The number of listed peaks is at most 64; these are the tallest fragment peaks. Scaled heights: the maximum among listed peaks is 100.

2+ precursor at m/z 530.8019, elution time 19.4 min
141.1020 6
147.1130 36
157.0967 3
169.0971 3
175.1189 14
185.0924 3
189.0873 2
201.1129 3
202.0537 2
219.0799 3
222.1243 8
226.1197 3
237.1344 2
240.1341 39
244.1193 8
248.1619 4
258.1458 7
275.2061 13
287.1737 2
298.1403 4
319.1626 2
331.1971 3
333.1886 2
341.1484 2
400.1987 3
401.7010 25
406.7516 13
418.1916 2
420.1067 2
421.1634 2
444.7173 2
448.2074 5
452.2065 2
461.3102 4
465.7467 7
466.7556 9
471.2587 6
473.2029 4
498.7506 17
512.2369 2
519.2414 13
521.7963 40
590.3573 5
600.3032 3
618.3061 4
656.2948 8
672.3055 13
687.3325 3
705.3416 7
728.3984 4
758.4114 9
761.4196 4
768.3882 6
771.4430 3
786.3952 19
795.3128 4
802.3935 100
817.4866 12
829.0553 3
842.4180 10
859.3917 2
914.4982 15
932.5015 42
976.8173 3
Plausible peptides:
* KDNIESVKK (0.99)
Calculated monoisotopic mass: 1059.5924 Da
Bond coverage: 7 of 8
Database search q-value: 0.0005
Observed mass: 1059.589 Da
Peak assignments: y8 = 932.5015; precursor-H2O(2+) = 521.7963; y1 = 147.1130; b7 = 786.3952; b8 = 914.4982; y2 = 275.2061; y7 = 817.4866; a7 = 758.4114; y8(2+) = 466.7556; b4 = 471.2587; b7-H2O = 768.3882; y5 = 590.3573; y4 = 461.3102; b5 = 600.3032; b6 = 687.3325; b2-H2O = 226.1197; b3-NH3 = 341.1484

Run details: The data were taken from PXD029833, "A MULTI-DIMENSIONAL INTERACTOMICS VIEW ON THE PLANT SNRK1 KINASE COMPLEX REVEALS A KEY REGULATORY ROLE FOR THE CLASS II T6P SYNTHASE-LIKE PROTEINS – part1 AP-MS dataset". The sample analysed here came from Arabidopsis thaliana. Digestion of the proteins employed trypsin.